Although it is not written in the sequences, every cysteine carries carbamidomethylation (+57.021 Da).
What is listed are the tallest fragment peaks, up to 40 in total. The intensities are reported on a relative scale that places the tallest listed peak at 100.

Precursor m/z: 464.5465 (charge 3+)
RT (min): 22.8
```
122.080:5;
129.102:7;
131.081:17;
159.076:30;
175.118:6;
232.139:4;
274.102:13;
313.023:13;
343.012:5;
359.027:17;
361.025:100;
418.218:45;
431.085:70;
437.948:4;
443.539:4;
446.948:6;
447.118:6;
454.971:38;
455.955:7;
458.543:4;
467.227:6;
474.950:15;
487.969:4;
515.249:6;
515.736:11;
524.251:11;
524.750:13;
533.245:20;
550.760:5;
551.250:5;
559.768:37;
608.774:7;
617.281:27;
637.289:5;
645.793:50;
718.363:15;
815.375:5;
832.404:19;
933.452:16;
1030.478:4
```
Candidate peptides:
- TGDANTNGKDWGR - 99%
Modifications: none
Molecular formula: C56H86N20O22
Share of listed intensity explained: 55%
Backbone bonds with an ion: 11 of 12
Protein match: Protein LYRIC (MTDH, Q86UE4)
Neutral mass: 1390.618 Da
Stretches of unproven order: G8-K9
Marked peaks: 131.081 = a2, 159.076 = b2, 175.118 = y1, 232.139 = y2, 274.102 = b3, 418.218 = y3, 458.543 = parent-H2O^3+, 467.227 = y8^2+, 515.249 = y9-H2O^2+, 515.736 = y9-NH3^2+, 524.251 = y9^2+, 524.750 = y9^2+ iso1, 533.245 = y4, 550.760 = y10-H2O^2+, 551.250 = y10-NH3^2+, 559.768 = y10^2+, 608.774 = y11-NH3^2+, 617.281 = y11^2+, 645.793 = y12^2+, 718.363 = y6, 815.375 = y7-NH3, 832.404 = y7, 933.452 = y8

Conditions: Sample origin: Homo sapiens. The spectra were recorded with HCD fragmentation.